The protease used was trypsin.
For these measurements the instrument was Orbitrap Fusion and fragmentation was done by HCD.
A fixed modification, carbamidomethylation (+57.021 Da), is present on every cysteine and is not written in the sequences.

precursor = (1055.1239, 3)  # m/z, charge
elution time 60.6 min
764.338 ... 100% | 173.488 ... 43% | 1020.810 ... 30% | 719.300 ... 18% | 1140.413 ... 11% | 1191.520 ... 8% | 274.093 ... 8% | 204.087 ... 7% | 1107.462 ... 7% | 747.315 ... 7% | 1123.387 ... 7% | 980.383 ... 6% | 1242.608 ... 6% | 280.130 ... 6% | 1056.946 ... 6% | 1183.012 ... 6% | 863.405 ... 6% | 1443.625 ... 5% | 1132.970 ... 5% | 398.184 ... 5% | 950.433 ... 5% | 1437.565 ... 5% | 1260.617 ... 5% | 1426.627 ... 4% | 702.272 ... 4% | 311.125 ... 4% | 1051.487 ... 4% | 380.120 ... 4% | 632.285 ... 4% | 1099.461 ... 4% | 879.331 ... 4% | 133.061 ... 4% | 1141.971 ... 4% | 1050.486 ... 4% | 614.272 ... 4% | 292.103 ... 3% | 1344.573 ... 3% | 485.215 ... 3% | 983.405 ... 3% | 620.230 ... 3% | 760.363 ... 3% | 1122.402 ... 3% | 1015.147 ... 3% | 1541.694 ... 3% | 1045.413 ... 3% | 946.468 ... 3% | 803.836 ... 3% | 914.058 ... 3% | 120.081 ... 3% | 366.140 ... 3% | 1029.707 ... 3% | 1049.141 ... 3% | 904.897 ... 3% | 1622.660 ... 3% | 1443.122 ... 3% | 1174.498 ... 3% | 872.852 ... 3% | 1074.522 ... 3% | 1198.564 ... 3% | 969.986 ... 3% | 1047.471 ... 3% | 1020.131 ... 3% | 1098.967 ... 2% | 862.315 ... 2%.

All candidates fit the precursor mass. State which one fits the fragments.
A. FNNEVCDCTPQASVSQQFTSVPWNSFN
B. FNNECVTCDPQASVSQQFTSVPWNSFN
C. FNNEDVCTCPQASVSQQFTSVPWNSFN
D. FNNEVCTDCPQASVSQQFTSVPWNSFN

Candidate C: FNNEDVCTCPQASVSQQFTSVPWNSFN. Match counts for b and y ions: 11 for A, 10 for B, 14 for C and 11 for D.

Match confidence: confident, 99%
Interpreted peaks:
y6 764.338
b6 719.300
b9 1140.413
y6-NH3 747.315
b9-NH3 1123.387
b8 980.383
y2 280.130
y7 863.405
int(PWN) 398.184
y8 950.433
b6-NH3 702.272
y9 1051.487
int(PWNSF) 632.285
b7 879.331
y1 133.061
int(PWNS) 485.215
b5 620.230
b9-H2O 1122.402
y13 1541.694
F immonium 120.081
b14 1622.660
y10 1198.564
b7-NH3 862.315